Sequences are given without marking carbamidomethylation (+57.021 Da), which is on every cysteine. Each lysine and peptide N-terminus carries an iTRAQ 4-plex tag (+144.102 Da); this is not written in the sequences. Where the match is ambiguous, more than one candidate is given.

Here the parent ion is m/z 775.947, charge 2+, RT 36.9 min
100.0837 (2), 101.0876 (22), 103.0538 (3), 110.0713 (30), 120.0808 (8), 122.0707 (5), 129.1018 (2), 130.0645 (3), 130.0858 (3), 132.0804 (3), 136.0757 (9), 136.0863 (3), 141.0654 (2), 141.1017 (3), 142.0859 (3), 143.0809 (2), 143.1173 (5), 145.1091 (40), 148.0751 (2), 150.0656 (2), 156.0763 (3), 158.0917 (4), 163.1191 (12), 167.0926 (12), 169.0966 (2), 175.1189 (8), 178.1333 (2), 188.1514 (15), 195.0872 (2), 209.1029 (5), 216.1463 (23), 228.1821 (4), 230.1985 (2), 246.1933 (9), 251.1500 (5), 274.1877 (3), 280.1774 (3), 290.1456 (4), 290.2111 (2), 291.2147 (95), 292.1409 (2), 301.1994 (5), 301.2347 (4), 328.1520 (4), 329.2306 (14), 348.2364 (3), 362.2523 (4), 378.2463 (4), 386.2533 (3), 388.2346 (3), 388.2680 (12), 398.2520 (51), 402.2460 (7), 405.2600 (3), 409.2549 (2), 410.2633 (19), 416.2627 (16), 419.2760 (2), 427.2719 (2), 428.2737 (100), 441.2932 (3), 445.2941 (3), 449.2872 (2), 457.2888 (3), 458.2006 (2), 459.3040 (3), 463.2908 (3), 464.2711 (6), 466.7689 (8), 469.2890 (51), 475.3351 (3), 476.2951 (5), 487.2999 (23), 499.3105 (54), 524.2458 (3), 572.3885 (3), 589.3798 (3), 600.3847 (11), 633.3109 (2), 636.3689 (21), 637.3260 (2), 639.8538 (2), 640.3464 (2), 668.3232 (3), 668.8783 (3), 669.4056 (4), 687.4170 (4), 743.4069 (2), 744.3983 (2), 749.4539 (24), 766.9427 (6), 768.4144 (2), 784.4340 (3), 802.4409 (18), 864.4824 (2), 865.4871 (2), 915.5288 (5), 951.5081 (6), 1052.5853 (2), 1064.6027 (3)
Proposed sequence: ALSALSDLHAHK
Assignment confidence: 99%
PTMs: only the fixed ones | Chemical formula: C63[13C]6H115N19[15N]2O19 | Intensity explained: 72% | Cleavages seen: 11 of 11 | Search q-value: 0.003 | From protein: Hemoglobin subunit alpha (HBA1, P69905) | Location: 80-91 | Taxon: Homo sapiens | Termini: one end was not made by the enzyme | Residues whose order the peaks leave open: none
Peak assignments: 428.2737 -> y2 | 291.2147 -> y1 | 499.3105 -> y3 | 398.2520 -> b3-H2O | 469.2890 -> b4-H2O | 145.1091 -> whole tag | 110.0713 -> immonium H | 749.4539 -> y5 | 216.1463 -> b1 | 487.2999 -> b4 | 636.3689 -> y4 | 410.2633 -> y2-H2O | 802.4409 -> b7 | 416.2627 -> b3 | 188.1514 -> a1 | 329.2306 -> b2 | 388.2680 -> a3 | 600.3847 -> b5 | 951.5081 -> y7 | 766.9427 -> p-H2O++ | 209.1029 -> HA internal | 251.1500 -> LH internal | 915.5288 -> b8 | 687.4170 -> b6 | 301.2347 -> a2 | 669.4056 -> b6-H2O | 784.4340 -> b7-H2O | 459.3040 -> a4 | 274.1877 -> y1-NH3 | 572.3885 -> a5 | 1064.6027 -> y8 | 865.4871 -> y6 iso1 | 864.4824 -> y6 | 1052.5853 -> b9

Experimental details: In terms of species, the sample is from Homo sapiens. The sample: material: brain vessel tissue; groups in itraq mix: control and three intracranial aneurysm subgroups (pooled). Digestion was done with trypsin. Spectra were recorded on LTQ Orbitrap using HCD fragmentation.